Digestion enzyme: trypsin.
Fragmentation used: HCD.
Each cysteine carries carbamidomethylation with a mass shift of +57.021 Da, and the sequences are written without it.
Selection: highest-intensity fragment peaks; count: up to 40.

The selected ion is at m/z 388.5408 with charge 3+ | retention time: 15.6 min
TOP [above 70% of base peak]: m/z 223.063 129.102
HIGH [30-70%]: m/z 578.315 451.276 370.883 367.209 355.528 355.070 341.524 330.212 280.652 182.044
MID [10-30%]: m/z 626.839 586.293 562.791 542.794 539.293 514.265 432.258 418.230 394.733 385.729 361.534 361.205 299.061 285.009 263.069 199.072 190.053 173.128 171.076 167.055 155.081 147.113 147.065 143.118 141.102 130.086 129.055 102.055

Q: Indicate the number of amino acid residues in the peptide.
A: A total of 9 residues.

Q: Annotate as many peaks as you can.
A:
  147.11 y1+
  432.26 y3+
  330.21 y5++
  394.73 y6++
  451.28 y7++
  263.07 b2+
  129.10 y1-H2O+
  130.09 y1-NH3+
  385.73 y6-H2O++
  199.07 b2-CH4SO+
  367.21 prec-CH4SO+++
  102.06 imm(E)

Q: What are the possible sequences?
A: {"DM(+15.99)LEVKERK": "99%"}

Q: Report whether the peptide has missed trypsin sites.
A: 2 (after K6 and R8).